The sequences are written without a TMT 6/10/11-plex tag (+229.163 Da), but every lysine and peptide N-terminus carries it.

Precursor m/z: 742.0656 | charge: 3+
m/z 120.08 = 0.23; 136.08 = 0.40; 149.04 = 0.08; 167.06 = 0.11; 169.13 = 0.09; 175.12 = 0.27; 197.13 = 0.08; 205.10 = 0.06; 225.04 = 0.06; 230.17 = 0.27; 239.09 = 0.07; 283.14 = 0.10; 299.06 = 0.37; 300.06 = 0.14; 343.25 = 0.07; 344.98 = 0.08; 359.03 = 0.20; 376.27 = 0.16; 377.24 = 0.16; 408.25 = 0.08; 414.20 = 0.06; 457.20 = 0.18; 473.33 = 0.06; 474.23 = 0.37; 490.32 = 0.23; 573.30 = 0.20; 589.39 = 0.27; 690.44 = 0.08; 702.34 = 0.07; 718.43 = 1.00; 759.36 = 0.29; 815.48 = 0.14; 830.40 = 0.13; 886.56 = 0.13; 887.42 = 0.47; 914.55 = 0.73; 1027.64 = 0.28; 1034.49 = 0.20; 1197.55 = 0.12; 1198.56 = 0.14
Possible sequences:
- FIVEPVIYFGAGEVPSDR | firm, 99%
Elemental formula: C102[13C]4H159N22[15N]O29
Matched intensity: 80%
Bonds covered: 15 of 17
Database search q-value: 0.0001
Source protein: Glutathione S transferase E11, isoform A (GstE11, Q7JVZ8)
Protein's organism: Drosophila melanogaster
Measured neutral mass: 2223.175 Da
Fragment annotation:
m/z 120.08 = 0.23 <F immonium>; 136.08 = 0.40 <Y immonium>; 149.04 = 0.08 <unassigned>; 167.06 = 0.11 <unassigned>; 169.13 = 0.09 <PV-CO internal>; 175.12 = 0.27 <y1>; 197.13 = 0.08 <PV internal>; 205.10 = 0.06 <FG internal>; 225.04 = 0.06 <unassigned>; 230.17 = 0.27 <cleaved tag>; 239.09 = 0.07 <unassigned>; 283.14 = 0.10 <unassigned>; 299.06 = 0.37 <unassigned>; 300.06 = 0.14 <unassigned>; 343.25 = 0.07 <unassigned>; 344.98 = 0.08 <unassigned>; 359.03 = 0.20 <unassigned>; 376.27 = 0.16 <unassigned>; 377.24 = 0.16 <b1>; 408.25 = 0.08 <unassigned>; 414.20 = 0.06 <unassigned>; 457.20 = 0.18 <y4-NH3>; 473.33 = 0.06 <unassigned>; 474.23 = 0.37 <y4>; 490.32 = 0.23 <b2>; 573.30 = 0.20 <y5>; 589.39 = 0.27 <b3>; 690.44 = 0.08 <a4>; 702.34 = 0.07 <y6>; 718.43 = 1.00 <b4>; 759.36 = 0.29 <y7>; 815.48 = 0.14 <b5>; 830.40 = 0.13 <y8>; 886.56 = 0.13 <a6>; 887.42 = 0.47 <y9>; 914.55 = 0.73 <b6>; 1027.64 = 0.28 <b7>; 1034.49 = 0.20 <y10>; 1197.55 = 0.12 <y11>; 1198.56 = 0.14 <y11 isotope>

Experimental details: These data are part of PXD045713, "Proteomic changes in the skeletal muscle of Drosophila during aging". The sample comes from Drosophila melanogaster. Sample details: run type: fraction series; strain: w1118; material: thorax (skeletal muscle), male; mixed conditions: age 1 week and 8 weeks; fraction: 6. The protease here was trypsin. Instrument used: Orbitrap Fusion. Fragmentation used: HCD.